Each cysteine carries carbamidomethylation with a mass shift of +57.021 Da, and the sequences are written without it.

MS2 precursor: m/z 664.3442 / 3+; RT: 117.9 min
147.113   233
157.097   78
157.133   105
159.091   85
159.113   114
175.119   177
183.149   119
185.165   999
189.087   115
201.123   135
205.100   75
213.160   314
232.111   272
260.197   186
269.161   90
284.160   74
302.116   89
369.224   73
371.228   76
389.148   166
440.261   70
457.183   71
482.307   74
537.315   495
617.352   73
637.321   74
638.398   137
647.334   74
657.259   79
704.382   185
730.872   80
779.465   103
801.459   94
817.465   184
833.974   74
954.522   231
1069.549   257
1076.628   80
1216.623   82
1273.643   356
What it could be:
1. VLSTMSVGFDHLSLDELK: 99%
Chemical formula: C88H143N21O29S | Calculated monoisotopic mass: 1990.0081 Da | Mass error: +1.3 ppm | Matched intensity: 57% | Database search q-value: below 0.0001 | From protein: Glyoxylate reductase/hydroxypyruvate reductase (grhprb, A0A8C4IWT2) | Residues: 108-125 | Taxon: Dicentrarchus labrax
Peak identities: 147.11 y1 | 157.10 VG internal | 185.17 a2 | 189.09 ST internal | 201.12 LS internal | 213.16 b2 | 260.20 y2 | 371.23 y3-18 | 457.18 GFDH internal | 617.35 y5 | 637.32 y11(2+) | 704.38 y6 | 817.47 y7 | 954.52 y8 | 1069.55 y9 | 1216.62 y10 | 1273.64 y11

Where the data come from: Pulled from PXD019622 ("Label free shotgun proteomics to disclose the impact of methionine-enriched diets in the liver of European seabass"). Origin (species): Dicentrarchus labrax. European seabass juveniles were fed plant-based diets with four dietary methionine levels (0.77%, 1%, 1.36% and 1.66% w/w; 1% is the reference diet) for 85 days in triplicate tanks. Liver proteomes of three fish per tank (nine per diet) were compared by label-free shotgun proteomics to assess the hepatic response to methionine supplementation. Experimental condition: material: liver; time: 85 days of feeding. The enzyme used for digestion was trypsin. Spectrometer: Q Exactive.